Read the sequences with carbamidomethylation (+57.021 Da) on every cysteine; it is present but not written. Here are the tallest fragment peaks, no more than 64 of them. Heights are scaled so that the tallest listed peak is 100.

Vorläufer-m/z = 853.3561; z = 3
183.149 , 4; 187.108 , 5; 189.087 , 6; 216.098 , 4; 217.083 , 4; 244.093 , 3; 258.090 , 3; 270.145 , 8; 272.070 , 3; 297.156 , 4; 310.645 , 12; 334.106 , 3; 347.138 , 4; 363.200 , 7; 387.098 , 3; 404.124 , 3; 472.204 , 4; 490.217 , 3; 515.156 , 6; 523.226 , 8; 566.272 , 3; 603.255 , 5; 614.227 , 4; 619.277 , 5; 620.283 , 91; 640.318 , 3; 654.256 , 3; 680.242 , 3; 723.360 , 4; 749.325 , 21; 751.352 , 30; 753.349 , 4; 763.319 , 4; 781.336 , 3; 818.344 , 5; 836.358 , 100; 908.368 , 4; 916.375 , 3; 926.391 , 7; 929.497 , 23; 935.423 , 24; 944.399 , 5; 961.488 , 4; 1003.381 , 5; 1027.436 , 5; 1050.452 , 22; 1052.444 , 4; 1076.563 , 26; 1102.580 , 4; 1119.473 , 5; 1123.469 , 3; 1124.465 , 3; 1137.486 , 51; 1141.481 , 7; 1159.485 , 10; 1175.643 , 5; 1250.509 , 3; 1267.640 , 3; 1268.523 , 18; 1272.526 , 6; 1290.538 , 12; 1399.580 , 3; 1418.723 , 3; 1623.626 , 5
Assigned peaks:
363.200  y3 +STR
523.226  y4 +C
620.283  y5 +P
310.645  y5++
749.325  y6 +E
836.358  y7 +S
935.423  y8 +V
1050.452  y9 +D
1137.486  y10 +S
1268.523  y11 +M
189.087  b2 +TS
490.217  b5 +VSD
781.336  b8 +FSG
944.399  b9 +Y
1159.485  b11 +TN
1290.538  b12 +M
1623.626  b15 +MSD
603.255  y5-NH3
818.344  y7-H2O
1119.473  y10-H2O
1250.509  y11-H2O
270.145  b3-H2O
472.204  b5-H2O
619.277  b6-H2O
763.319  b8-H2O
926.391  b9-H2O
1027.436  b10-H2O
1141.481  b11-H2O
1272.526  b12-H2O
187.108  internal SV
216.098  internal TN
217.083  internal SE
258.090  internal PC
334.106  internal MSD
347.138  internal TNM
Proposed sequence: TSVSDFSGYTNMMSDVSEPCSTR
Conf.: near certain, 99%
Other candidates: none found
Molecular formula: C103H160N28O42S3
Calculated mass: 2557.0407 Da
Precursor error: +2.3 ppm
Explained intensity: 74%
Source protein: Zinc finger protein 281 (ZNF281, Q9Y2X9)
Species: Homo sapiens
Measured neutral mass: 2557.046 Da
Order not shown by the fragments: T1-S2, V3-D5, F6-G8, T10-N11, S21-R23

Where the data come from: Material from Homo sapiens was analysed. Recorded for this sample: strain: U2OS; treatment: hydroxyurea; time: 2 h; extract: His10-SUMO-2 conjugate purification (denaturing). Proteolysis: trypsin. Fragmentation was done with HCD.